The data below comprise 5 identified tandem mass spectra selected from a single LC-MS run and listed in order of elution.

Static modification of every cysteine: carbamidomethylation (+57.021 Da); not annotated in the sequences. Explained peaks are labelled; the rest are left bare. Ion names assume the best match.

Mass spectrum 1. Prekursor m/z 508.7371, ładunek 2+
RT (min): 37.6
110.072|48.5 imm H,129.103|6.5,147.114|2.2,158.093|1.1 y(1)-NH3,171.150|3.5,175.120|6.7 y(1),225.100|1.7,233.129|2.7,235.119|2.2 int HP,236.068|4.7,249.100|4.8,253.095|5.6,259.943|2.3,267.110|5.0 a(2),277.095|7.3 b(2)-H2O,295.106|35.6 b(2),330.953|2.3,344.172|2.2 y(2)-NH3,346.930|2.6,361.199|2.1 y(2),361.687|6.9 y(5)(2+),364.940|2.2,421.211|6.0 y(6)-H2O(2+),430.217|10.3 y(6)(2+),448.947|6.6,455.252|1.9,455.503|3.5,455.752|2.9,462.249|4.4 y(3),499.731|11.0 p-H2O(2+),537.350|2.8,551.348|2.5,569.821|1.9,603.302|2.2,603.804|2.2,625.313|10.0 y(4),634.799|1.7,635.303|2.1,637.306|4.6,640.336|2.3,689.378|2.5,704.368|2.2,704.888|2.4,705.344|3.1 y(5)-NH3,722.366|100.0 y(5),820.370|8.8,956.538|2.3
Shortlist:
1. [Acetyl]-DHPYTWR (99%)
Formula: C47H61N13O13
Bond coverage: 6 of 6
Protein match: Protein phosphatase methylesterase 1 (PPME1, Q9Y570)
Residues whose order the peaks leave open: none

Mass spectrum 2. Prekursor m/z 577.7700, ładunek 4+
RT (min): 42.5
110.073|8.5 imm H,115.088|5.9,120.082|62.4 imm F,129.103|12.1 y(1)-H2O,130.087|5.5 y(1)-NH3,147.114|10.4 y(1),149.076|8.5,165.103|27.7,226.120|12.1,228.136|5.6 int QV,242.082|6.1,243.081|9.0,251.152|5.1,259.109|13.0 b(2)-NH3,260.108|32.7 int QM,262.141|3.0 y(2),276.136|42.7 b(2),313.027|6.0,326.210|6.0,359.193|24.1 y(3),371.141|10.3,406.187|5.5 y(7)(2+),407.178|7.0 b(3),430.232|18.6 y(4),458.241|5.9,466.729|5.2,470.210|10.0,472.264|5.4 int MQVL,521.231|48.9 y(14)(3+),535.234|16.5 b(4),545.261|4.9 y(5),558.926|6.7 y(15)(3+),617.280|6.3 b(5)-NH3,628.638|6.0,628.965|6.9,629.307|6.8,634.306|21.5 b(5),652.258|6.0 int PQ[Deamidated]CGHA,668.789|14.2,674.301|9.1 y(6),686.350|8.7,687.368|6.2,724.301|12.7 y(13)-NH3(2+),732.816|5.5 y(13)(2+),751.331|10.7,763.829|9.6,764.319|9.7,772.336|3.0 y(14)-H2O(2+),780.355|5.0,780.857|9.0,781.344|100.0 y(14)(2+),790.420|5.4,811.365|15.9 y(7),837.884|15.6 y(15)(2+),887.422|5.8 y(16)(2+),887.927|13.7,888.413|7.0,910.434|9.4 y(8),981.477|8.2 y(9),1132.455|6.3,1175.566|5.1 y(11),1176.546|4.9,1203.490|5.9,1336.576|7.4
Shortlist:
1. FQMQVLPQ[Deamidated]CGHAVHEDAPDK (99%)
Formula: C99H150N28O32S2
Bond coverage: 16 of 19
Protein match: Protein phosphatase methylesterase 1 (PPME1, Q9Y570)
Residues whose order the peaks leave open: F1-Q2, Q8-C9, G10-H11

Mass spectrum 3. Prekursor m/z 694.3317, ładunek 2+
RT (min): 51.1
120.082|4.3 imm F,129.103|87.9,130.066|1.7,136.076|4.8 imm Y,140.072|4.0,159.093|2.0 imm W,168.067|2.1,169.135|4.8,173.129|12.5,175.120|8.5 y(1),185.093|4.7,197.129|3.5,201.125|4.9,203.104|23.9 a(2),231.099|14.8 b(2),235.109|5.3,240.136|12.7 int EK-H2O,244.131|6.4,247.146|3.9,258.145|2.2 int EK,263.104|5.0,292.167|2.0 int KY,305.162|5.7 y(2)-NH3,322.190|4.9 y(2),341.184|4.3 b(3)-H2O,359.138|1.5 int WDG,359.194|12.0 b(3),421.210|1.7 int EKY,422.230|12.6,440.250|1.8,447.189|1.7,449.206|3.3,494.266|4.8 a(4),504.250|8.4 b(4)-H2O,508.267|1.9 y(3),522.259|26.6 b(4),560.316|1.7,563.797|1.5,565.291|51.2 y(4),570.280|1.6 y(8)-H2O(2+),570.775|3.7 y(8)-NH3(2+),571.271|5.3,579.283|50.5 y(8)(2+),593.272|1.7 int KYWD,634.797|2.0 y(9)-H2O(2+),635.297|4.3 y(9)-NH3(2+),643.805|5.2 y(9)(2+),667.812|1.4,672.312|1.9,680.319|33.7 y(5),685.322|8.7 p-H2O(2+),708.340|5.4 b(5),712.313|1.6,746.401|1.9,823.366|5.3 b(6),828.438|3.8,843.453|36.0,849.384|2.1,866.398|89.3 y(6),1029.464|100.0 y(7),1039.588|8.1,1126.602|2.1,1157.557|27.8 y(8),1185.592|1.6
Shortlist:
1. TEKYWDGWFR (99%)
Formula: C67H86N16O17
Bond coverage: 9 of 9
Protein match: Protein phosphatase methylesterase 1 (PPME1, Q9Y570)
Residues whose order the peaks leave open: none

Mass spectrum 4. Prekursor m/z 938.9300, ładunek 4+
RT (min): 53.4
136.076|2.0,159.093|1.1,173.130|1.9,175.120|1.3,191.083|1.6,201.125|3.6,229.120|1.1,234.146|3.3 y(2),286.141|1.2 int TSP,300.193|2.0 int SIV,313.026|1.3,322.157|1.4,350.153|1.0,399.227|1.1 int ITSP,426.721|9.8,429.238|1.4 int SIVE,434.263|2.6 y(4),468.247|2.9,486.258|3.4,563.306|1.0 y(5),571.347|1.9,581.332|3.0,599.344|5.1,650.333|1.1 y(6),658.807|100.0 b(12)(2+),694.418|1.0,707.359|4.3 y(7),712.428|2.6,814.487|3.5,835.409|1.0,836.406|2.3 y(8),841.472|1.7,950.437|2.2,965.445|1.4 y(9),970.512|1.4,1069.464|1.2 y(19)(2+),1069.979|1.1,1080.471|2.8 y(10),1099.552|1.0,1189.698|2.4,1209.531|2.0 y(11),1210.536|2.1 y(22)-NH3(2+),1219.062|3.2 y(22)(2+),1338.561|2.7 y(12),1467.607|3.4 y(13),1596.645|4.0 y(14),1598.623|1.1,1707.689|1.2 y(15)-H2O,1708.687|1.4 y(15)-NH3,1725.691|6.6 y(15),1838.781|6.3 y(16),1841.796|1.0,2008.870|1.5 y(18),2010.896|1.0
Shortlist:
1. [Acetyl]-QCEGITSPEGSKSIVEGIIEEEEEDEEGSESISK (99%)
Formula: C153H246N38O69S
Bond coverage: 17 of 33
Protein match: Protein phosphatase methylesterase 1 (PPME1, Q9Y570)
Residues whose order the peaks leave open: Q1-K12, S13-V15, G17-I18, S31-I32, S33-K34

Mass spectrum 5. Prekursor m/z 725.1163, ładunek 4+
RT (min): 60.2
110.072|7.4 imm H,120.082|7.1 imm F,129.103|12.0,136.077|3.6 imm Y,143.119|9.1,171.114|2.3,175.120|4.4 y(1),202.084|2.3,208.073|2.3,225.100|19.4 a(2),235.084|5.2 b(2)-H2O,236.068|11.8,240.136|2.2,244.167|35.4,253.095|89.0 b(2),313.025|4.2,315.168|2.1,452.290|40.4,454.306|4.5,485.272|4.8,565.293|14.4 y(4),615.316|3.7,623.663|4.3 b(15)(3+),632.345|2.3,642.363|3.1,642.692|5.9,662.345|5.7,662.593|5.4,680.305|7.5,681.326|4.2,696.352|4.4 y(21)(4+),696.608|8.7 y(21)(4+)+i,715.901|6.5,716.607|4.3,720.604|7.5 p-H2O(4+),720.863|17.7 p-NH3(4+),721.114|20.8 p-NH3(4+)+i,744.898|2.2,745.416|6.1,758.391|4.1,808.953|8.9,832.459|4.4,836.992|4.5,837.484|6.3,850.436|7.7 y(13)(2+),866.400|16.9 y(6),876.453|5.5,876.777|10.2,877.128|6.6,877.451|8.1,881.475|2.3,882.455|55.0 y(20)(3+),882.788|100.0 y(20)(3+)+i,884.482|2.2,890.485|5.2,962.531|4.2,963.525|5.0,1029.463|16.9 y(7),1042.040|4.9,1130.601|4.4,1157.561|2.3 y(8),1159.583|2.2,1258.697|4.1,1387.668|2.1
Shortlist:
1. DHPYTWRIELAKTEKYWDGWFR (90%)
Formula: C138H189N35O35
Bond coverage: 8 of 21
Protein match: Protein phosphatase methylesterase 1 (PPME1, Q9Y570)
Residues whose order the peaks leave open: P3-E9, L10-E14, W17-D18, G19-F21

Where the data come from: Origin (species): Homo sapiens. Protein digestion was performed with trypsin. Method used for fragmentation: HCD.